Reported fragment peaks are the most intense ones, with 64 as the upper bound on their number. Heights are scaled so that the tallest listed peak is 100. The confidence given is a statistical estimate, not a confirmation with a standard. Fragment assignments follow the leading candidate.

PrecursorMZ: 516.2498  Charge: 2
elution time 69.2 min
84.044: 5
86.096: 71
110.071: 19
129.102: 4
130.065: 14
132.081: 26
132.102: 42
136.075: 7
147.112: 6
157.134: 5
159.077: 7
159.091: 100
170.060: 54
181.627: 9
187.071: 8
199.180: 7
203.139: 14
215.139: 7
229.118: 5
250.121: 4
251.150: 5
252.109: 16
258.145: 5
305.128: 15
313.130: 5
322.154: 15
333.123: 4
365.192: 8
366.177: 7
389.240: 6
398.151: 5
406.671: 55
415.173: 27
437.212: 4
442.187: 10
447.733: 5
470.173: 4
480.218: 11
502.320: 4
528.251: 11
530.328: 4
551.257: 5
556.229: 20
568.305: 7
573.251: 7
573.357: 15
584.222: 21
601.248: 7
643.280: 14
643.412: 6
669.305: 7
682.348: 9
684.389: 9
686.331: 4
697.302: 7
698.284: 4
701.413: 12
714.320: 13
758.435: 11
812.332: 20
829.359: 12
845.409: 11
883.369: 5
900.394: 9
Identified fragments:
imm(L/I) 86.096
imm(H) 110.071
y1 132.102
imm(Y) 136.075
internal-DA-CO 159.077
imm(W) 159.091
internal-DA 187.071
y2 203.139
internal-ID 229.118
internal-HI 251.150
internal-NH 252.109
a2 322.154
internal-NHI 365.192
internal-HID 366.177
b6-NH3++ 406.671
internal-YNH 415.173
internal-HIDA 437.212
b7-NH3++ 442.187
internal-NHID 480.218
internal-YNHI 528.251
y5 568.305
a4 573.251
b4-NH3 584.222
b4 601.248
y6 682.348
b5-NH3 697.302
b6-NH3 812.332
b6 829.359
y7 845.409
b7-NH3 883.369
b7 900.394
Ranking:
* WYNHIDAL (prob. 0.99)
Molecular formula: C49H66N12O13
Share of listed intensity explained: 64%
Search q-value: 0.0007
Observed mass: 1030.485 Da
Cleavage: one end was not made by the enzyme

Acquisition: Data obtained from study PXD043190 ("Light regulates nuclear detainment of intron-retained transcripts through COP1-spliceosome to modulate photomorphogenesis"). The sample is from Arabidopsis thaliana. Enzyme used for proteolysis: trypsin. Measured on Orbitrap Fusion (HCD).